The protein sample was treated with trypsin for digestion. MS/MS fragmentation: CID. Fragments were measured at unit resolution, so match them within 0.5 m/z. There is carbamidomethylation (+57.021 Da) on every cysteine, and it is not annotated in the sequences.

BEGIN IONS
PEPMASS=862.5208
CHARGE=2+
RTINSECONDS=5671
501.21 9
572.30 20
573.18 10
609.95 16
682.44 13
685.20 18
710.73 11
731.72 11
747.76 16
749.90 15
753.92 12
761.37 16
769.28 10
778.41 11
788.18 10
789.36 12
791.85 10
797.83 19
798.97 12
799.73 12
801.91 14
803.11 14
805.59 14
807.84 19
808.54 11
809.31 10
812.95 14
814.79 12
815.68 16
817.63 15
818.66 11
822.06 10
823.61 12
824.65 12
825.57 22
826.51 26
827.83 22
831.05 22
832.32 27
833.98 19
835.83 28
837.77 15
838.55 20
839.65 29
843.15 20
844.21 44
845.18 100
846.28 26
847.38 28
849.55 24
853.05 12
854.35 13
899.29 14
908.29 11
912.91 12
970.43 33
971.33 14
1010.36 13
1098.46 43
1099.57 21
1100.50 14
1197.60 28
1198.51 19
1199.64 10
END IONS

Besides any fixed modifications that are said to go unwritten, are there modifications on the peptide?
The answer is no.

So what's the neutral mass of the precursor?
Mass (neutral) 1723.027 Da, computed as (m/z − 1.00728) × 2.

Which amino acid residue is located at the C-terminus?
K, lysine.

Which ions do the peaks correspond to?
501.21,y5
572.30,y6 +A
685.20,y7 +L
899.29,y9 +TL
970.43,y10 +A
1098.46,y11 +Q
1197.60,y12 +V
908.29,b9-18
573.18,y6+i
971.33,y10+i
1099.57,y11+i
1198.51,y12+i

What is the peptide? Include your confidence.
LNEGLVQATLLALAGLK (95%)

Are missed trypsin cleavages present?
The peptide contains none.

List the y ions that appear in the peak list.
y5, y6, y7, y9, y10, y11 and y12.

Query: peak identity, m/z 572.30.
m/z 572.30 is y6: the last 6 residues (ALAGLK), charge 1+.